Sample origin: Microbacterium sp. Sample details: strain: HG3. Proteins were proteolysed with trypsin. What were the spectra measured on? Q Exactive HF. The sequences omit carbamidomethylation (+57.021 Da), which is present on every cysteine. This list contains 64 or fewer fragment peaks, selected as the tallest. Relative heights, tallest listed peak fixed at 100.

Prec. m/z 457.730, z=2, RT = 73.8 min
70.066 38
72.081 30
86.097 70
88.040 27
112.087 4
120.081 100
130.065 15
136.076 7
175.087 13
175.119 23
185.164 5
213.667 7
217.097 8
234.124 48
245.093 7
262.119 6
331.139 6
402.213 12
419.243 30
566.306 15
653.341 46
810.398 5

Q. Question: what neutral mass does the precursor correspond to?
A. 913.445 Da, from (m/z − 1.00728) × 2.

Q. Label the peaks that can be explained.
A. y1 (175.119); y3 (419.243); y4 (566.306); y5 (653.341); b2 (262.119); y3-NH3 (402.213); b2-NH3 (245.093); b3-H2O (331.139); a2 (234.124); imm. P (70.066); imm. R-NH3 (112.087); imm. F (120.081)

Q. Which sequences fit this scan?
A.
* NFSFPFR, probability 99%

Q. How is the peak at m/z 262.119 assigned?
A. That's b2 at m/z 262.119, in other words the first 2 residues (NF), charge 1+.